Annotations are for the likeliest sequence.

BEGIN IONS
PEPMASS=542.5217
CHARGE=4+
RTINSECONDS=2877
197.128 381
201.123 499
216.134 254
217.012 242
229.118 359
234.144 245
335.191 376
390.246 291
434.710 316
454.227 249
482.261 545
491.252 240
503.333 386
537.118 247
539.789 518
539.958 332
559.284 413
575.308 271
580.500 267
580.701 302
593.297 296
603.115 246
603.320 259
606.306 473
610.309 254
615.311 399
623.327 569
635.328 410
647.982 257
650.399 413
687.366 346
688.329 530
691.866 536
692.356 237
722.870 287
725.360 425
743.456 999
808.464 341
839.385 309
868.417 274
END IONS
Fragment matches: 234.144 y2 +SK, 335.191 y3 +T, 482.261 y4 +F, 839.385 y7 +NDQ, 216.134 b2 +SK, 868.417 b8, 434.710 b8^2+, 491.252 b9^2+ +I, 615.311 b11^2+ +FT, 593.297 y5-NH3, 606.306 b11-H2O^2+
Proposed peptide: SKEIESGHIFTVNDQFTSK, 99%
PTMs: none | Chemical formula: C95H147N25O33 | Error: -0.7 ppm | Bond coverage: 8 of 18 | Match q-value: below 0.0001 | Order taken from the database: S1-K2, E3-H8, F10-T11, N13-Q15, S18-K19

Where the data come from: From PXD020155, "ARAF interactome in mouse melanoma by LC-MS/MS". Material from Mus musculus was analysed. The study asks which proteins bind ARAF in NRAS-mutated mouse melanoma cells. Endogenous ARAF was immunoprecipitated from ARAF-only cells (BRAF and CRAF double knockout, 5 replicates) and from control cells with shRNA knockdown of ARAF (4 replicates). The immune complexes were compared by label-free quantitative LC-MS/MS. The sample: strain: NRAS-mutated mouse melanoma cells; material: cultured melanoma cells; medium: HAM F-12 with 10% fetal bovine serum; extract: anti-ARAF immunoprecipitation, on-bead tryptic digest. Enzymatic digestion was performed using trypsin. The mass spectrometer used was Q Exactive HF-X, with HCD as the fragmentation method.